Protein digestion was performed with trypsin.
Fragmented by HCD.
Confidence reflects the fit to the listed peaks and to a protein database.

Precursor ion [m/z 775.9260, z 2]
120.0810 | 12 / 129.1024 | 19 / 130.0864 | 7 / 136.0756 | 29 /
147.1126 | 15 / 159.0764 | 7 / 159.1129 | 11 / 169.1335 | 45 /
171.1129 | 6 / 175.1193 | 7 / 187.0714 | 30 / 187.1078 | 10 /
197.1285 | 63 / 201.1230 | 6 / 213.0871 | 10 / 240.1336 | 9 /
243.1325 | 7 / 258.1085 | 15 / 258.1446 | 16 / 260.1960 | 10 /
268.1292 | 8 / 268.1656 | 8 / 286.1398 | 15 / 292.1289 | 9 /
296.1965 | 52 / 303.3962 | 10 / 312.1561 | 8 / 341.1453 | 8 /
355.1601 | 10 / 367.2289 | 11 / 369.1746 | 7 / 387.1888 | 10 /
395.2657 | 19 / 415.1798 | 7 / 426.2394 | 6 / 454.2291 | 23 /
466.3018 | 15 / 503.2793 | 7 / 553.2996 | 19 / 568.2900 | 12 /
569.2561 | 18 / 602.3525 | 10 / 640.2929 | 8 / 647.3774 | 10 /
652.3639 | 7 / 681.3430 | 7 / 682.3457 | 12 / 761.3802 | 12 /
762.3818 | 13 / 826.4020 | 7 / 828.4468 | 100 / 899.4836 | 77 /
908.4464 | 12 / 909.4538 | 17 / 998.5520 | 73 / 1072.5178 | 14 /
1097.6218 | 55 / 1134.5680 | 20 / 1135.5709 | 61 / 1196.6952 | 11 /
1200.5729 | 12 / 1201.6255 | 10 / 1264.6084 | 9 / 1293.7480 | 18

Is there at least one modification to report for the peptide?
None to report.

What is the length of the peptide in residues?
It has 15 residues.

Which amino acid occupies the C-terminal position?
K, that is, lysine.

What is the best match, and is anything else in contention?
DAAPVVVAPEVQDIK - near certain

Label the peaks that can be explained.
y1 (147.1126) | y2 (260.1960) | y4 (503.2793) | y5 (602.3525) | y7 (828.4468) | y8 (899.4836) | y9 (998.5520) | y10 (1097.6218) | y11 (1196.6952) | y12 (1293.7480) | y12^2 (647.3774) | b2 (187.0714) | b3 (258.1085) | b4 (355.1601) | b5 (454.2291) | b6 (553.2996) | b7 (652.3639) | y1-H2O (129.1024) | y1-NH3 (130.0864) | a2 (159.0764) | internal-PV-CO (169.1335) | internal-VA (171.1129) | internal-PV (197.1285) | internal-AAP (240.1336) | internal-APV (268.1656) | internal-PVV (296.1965) | internal-PVVV (395.2657) | internal-PVVVA (466.3018) | internal-PEVQD (569.2561) | internal-PEVQDI (682.3457)

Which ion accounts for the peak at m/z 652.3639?
At m/z 652.3639: b7, corresponding to the first 7 residues (DAAPVVV), charge 1+.